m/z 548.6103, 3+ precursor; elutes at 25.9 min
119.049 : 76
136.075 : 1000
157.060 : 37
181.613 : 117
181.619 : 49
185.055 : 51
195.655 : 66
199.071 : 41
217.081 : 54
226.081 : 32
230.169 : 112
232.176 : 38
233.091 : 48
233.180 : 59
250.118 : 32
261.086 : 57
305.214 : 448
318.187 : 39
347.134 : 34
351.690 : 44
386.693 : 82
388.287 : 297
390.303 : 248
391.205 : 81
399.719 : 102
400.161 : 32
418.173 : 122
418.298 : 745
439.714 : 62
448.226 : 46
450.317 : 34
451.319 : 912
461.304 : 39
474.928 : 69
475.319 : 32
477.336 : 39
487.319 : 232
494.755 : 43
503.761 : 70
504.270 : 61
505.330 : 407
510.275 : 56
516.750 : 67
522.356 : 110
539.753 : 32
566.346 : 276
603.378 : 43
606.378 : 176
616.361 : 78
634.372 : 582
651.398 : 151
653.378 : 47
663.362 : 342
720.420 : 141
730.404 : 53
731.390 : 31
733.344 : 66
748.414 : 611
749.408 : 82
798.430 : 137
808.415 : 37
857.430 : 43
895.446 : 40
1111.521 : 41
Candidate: [+304.2071]-ISENYS[+79.9663]DK[+304.2071] (secure)
Mods: a TMTpro tag on the N-terminus, phosphorylation on S6 and a TMTpro tag on K8 | Formula: C56[13C]14H113N12[15N]4O26P | Calculated monoisotopic mass: 1642.8101 Da | Precursor error: -0.6 ppm | Intensity explained: 68% | Measured neutral mass: 1642.809 Da
Assignments: Imm-Y (136.075); int. SE-H2O (199.071); int. SE (217.081); cleaved tag (305.214); y3-H3PO4(2+) (318.187); a1 (390.303); y4-H3PO4(2+) (399.719); b1 (418.298); y1 (451.319); a2 (477.336); b2-H2O (487.319); b2 (505.330); y2 (566.346); a3 (606.378); b3-H2O (616.361); b3 (634.372); a4 (720.420); b4-H2O (730.404); b4-NH3 (731.390); y3 (733.344); b4 (748.414); y4-H3PO4 (798.430)

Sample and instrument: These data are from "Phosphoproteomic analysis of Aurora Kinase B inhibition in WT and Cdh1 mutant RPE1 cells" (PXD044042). Source organism: Homo sapiens. The sample: strain: RPE1; material: cells; tmt mix: wild type and Cdh1 mutant, barasertib and untreated. Enzyme used for proteolysis: trypsin. MS2 spectra: HCD, acquired on Orbitrap Eclipse.